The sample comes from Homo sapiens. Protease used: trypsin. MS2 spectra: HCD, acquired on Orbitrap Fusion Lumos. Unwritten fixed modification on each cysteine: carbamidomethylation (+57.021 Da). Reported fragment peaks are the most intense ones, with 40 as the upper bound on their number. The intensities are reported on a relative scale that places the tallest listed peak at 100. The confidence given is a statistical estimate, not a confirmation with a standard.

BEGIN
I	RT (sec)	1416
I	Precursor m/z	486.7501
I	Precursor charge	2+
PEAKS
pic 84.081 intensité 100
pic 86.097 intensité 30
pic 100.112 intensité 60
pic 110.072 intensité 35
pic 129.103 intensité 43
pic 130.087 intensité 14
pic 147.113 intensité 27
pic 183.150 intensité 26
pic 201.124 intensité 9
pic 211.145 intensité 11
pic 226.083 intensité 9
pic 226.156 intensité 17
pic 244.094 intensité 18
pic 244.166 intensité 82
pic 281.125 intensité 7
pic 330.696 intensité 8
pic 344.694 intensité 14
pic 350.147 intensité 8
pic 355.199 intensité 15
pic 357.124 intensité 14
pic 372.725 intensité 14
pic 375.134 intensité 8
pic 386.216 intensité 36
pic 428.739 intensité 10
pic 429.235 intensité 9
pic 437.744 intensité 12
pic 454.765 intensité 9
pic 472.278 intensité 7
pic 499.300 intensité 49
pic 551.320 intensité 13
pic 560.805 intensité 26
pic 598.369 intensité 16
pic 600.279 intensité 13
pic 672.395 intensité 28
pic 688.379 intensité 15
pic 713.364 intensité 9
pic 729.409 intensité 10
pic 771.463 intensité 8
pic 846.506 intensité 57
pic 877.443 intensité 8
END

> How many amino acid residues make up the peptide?
Residue count: 9.

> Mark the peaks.
y(4)+ 386.216; y(5)+ 499.300; y(6)+ 598.369; y(7)+ 729.409; b(2)+ 244.094; b(3)+ 375.134; b(2)-H2O+ 226.083; b(3)-H2O+ 357.124; immonium L/I 86.097

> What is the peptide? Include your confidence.
- ENMVLGPGR (0.99)

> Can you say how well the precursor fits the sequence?
With a calculated m/z of 486.7502, the error comes to -0.2 ppm.